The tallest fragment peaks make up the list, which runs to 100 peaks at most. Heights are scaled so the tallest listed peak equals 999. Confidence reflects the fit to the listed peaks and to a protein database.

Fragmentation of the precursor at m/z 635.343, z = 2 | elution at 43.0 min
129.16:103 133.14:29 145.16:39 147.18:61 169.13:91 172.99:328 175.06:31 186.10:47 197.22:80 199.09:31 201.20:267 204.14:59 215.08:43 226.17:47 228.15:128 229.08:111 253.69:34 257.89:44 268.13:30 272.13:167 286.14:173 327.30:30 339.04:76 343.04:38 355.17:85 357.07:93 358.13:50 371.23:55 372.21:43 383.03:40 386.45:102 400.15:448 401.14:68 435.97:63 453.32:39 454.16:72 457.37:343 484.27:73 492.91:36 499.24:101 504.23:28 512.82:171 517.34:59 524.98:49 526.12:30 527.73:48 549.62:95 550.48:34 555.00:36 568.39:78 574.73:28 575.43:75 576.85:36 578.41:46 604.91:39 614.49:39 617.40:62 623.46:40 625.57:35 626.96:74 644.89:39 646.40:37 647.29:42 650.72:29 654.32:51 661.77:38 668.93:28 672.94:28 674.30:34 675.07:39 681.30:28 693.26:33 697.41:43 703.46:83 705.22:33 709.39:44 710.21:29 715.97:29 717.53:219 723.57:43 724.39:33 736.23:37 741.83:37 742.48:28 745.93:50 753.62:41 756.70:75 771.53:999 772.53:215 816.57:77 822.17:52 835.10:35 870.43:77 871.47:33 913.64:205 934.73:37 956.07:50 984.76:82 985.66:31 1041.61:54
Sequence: (carb)-ELNVPVAGKDGK
Confidence: fairly confident
Modified residues: carbamylation on the N-terminus
Formula: C54H92N16O19
Intensity explained: 38%
Cleavages seen: 8 of 11
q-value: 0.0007
Protein: Inositol-3-phosphate synthase (BK022_13930, A0A1S1P4I2)
Location: 216-227
Residues whose order the peaks leave open: V6-A7, G8-D10
Fragment matches: y1-H2O at 129.16, y1 at 147.18, b1 at 172.99, y2-H2O at 186.10, y2 at 204.14, b2-H2O at 268.13, b2 at 286.14, y8++ at 386.45, b3 at 400.15, b3 iso1 at 401.14, b4 at 499.24, y5 at 504.23, y11++ at 549.62, a5 at 568.39, y7 at 674.30, y8 at 771.53, y8 iso1 at 772.53, y9 at 870.43, y9 iso1 at 871.47

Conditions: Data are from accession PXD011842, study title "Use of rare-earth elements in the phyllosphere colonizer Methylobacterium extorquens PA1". Species: Methylorubrum extorquens PA1. The proteins were cleaved with trypsin. Mass spectrometer Orbitrap Fusion, fragmentation HCD. Fragment m/z values are accurate only to about 0.5.